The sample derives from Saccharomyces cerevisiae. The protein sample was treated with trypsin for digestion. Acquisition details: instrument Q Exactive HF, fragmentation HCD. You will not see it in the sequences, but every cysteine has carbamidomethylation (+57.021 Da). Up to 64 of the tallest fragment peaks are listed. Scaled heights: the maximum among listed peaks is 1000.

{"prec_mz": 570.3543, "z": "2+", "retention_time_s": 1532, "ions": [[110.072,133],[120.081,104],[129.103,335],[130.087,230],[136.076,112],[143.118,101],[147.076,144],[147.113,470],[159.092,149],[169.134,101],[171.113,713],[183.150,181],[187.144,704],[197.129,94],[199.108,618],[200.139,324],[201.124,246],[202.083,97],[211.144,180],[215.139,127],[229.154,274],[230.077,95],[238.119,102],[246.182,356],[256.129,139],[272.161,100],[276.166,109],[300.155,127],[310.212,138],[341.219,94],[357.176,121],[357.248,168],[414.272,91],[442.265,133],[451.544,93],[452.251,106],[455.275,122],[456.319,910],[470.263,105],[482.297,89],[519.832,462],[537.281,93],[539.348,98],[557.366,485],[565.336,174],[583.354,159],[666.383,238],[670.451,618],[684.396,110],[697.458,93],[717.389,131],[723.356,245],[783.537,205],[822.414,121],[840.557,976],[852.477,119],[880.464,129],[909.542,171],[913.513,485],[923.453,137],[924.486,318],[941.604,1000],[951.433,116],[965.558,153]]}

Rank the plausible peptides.
TPTGLLTPIVK, firm

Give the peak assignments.
y9 941.60, y8 840.56, y4 456.32, a2 171.11, internal-LT-28 187.14, b2 199.11, y6 670.45, y5 557.37, y1 147.11, y10^2+ 519.83, y2 246.18, y1-18 129.10, y2-17 229.15, b7-18 666.38, y1-17 130.09, y7 783.54, internal-PI-28 183.15, internal-PI 211.14, b6-18 565.34, internal-PTG 256.13, internal-PIV 310.21, a5 442.27, internal-LT 215.14, b3 300.16, b4 357.18, b7 684.40, b5-18 452.25, b5 470.26, internal-PTG-18 238.12, a3 272.16, internal-LT-18 197.13, internal-PTGLL 482.30

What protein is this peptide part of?
Dihydrolipoyllysine-residue acetyltransferase component of pyruvate dehydrogenase complex, mitochondrial (LAT1, P12695), residues 350 to 360.

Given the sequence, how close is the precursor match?
Calculation gives m/z 570.3554, hence an error of -1.9 ppm.